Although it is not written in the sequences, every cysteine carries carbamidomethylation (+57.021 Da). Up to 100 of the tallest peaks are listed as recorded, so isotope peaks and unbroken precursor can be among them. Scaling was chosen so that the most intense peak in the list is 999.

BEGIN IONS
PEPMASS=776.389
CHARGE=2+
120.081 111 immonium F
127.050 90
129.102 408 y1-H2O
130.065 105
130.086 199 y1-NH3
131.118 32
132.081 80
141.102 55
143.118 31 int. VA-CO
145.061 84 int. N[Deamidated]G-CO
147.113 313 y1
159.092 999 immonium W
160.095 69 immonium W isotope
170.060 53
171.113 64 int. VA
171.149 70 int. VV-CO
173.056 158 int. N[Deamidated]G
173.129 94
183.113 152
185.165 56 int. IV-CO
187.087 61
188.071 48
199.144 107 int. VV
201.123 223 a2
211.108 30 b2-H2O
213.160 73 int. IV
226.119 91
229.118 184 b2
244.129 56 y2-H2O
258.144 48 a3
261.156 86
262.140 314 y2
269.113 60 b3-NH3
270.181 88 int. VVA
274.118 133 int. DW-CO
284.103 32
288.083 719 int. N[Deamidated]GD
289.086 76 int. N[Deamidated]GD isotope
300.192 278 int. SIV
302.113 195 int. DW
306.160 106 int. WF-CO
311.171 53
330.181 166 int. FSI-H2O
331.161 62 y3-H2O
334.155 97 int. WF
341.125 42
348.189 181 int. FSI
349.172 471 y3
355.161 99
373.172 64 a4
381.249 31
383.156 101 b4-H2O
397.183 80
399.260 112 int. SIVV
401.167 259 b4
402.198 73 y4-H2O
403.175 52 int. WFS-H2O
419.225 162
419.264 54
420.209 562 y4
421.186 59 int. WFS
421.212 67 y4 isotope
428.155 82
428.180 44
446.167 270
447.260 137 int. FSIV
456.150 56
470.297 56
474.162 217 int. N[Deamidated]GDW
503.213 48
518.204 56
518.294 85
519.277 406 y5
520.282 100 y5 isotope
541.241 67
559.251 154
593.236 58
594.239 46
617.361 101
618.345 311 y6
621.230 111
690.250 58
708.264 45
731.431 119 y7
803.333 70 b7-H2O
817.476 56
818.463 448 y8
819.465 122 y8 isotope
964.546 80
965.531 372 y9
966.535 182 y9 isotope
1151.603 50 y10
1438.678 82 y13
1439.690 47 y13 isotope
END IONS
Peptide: LN[Deamidated]GDWFSIVVASDK, 0.99
Modified residues: deamidation on N2 | Theoretical neutral mass: 1550.7617 Da | Intensity explained: 78% | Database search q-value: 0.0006 | Observed mass: 1550.763 Da

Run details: Sampled organism(s): Rattus norvegicus. Digestion was done with trypsin.